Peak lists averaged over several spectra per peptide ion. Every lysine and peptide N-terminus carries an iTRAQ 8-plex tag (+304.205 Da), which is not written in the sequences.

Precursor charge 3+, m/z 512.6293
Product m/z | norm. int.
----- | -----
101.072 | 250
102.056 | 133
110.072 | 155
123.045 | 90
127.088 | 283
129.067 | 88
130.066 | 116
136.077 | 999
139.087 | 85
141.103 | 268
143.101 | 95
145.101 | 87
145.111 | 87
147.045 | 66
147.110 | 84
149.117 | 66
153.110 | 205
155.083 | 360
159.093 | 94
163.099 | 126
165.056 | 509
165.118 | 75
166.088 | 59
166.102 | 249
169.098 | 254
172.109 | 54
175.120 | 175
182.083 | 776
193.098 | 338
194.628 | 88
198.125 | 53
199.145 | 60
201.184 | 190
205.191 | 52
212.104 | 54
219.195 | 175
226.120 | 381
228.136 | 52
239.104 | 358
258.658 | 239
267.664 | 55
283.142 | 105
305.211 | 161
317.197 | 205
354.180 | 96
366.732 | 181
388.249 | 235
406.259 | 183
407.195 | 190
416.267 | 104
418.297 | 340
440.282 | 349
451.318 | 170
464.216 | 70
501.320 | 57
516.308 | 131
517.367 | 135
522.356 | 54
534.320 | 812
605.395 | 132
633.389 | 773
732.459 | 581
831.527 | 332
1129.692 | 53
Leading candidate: TQVVVLGAGPAGY
Probability: 99%
Share of listed intensity explained: 57%
Bond coverage: 9 of 12
Source protein: Dihydrolipoyl dehydrogenase (lpdA, P0A9P0)
Protein positions: 7-19
Stretches of unproven order: L6-A8, P10-A11
Fragment ions: 101.072 Imm-Q, 127.088 int GP-CO, 129.067 int GA, 136.077 Imm-Y, 141.103 int PA-CO, 155.083 int GP, 169.098 int PA, 182.083 y1, 199.145 int VV, 226.120 int AGP, 228.136 int QV, 239.104 y2, 283.142 int GAGP, 305.211 cleaved tag, 406.259 b1, 407.195 y4, 464.216 y5, 516.308 b2-H2O, 534.320 b2, 605.395 a3, 633.389 b3, 732.459 b4, 831.527 b5, 1129.692 b9

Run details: The sample under study is from Escherichia coli. How were the ions fragmented? By HCD.